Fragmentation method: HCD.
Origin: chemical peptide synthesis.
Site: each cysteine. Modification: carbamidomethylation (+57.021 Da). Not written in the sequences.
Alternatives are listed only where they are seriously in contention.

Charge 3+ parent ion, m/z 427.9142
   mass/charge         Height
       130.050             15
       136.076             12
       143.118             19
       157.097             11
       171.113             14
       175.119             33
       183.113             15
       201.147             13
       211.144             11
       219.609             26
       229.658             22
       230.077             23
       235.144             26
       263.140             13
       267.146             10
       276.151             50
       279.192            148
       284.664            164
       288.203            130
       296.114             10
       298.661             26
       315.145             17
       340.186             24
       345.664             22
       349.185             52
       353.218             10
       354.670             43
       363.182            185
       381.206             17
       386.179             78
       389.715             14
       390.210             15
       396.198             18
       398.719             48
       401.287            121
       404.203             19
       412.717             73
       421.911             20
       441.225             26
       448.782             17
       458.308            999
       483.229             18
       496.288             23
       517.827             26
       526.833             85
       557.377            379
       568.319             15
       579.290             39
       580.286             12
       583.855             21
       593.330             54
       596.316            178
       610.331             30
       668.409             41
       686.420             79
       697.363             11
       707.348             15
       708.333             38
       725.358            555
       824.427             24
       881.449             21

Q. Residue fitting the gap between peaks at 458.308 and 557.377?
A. Gap of 99.069 observed, consistent with residue mass 99.068 for valine (V).

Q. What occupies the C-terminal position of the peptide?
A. R (arginine).

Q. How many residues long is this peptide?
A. Residues: 11.

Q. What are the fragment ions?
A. {"175.12": "y1", "288.20": "y2", "401.29": "y3", "201.15": "y3++", "458.31": "y4", "229.66": "y4++", "557.38": "y5", "279.19": "y5++", "686.42": "y6", "448.78": "y8++", "526.83": "y9++", "583.86": "y10++", "230.08": "b2", "386.18": "b3", "483.23": "b4", "596.32": "b5", "298.66": "b5++", "725.36": "b6", "363.18": "b6++", "824.43": "b7", "412.72": "b7++", "881.45": "b8", "441.23": "b8++", "668.41": "y6-H2O", "517.83": "y9-H2O++", "579.29": "b5-NH3", "707.35": "b6-H2O", "708.33": "b6-NH3", "354.67": "b6-NH3++", "404.20": "b7-NH3++", "568.32": "a5", "697.36": "a6", "421.91": "prec-H2O+++", "143.12": "int GL-CO", "157.10": "int VG", "171.11": "int GL", "211.14": "int PL", "340.19": "int PLE", "496.29": "int RPLE"}

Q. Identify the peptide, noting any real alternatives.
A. DNRPLEVGLLR - 99%

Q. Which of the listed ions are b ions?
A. b2, b3, b4, b5, b6, b7 and b8.

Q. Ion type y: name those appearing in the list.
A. y1, y2, y3, y4, y5, y6, y8, y9 and y10.

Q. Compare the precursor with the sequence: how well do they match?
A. The computed m/z is 427.9140; the error is therefore +0.5 ppm.

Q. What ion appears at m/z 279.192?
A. The peak at m/z 279.192 comes from y5++, that is, the last 5 residues (VGLLR), charge 2+.